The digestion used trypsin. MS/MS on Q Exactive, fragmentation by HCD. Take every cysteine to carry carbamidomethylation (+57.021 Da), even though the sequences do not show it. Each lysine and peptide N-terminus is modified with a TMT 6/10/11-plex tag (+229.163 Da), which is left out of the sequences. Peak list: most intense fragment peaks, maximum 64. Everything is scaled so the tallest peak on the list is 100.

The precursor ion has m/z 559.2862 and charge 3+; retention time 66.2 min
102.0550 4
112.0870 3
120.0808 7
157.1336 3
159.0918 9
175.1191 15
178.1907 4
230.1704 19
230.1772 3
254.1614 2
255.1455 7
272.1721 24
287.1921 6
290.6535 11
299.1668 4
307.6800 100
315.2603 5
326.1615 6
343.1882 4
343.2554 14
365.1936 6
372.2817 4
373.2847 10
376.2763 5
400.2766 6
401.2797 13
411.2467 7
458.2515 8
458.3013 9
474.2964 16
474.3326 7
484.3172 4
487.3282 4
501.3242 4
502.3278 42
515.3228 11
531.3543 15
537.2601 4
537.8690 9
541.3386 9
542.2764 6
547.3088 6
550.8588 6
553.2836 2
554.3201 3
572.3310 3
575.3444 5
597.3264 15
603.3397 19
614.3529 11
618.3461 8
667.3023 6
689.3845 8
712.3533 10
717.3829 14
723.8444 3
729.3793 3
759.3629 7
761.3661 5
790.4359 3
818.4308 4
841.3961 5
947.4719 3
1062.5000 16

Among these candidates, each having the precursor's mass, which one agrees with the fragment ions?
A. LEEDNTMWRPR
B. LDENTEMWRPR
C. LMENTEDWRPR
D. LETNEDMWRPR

C (LMENTEDWRPR). Matches (b and y ions) = 7 for A, 7 for B, 15 for C and 7 for D.

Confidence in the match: firm, 99%
What each peak is: {"102.0550": "imm. E", "112.0870": "imm. R-NH3", "159.0918": "imm. W", "175.1191": "y1", "230.1704": "intact tag", "254.1614": "y2-H2O", "255.1455": "y2-NH3", "272.1721": "y2", "299.1668": "y4-NH3++", "307.6800": "y4++", "315.2603": "a1", "343.1882": "internal-WR", "343.2554": "b1", "365.1936": "y5++", "411.2467": "y3-NH3", "474.2964": "b2", "537.2601": "y8++", "553.2836": "prec-H2O+++", "575.3444": "a3", "597.3264": "y4-NH3", "603.3397": "b3", "614.3529": "y4", "667.3023": "y10++", "689.3845": "a4", "712.3533": "y5-NH3", "717.3829": "b4", "729.3793": "y5", "790.4359": "a5", "818.4308": "b5", "841.3961": "y6-NH3", "947.4719": "b6", "1062.5000": "b7"}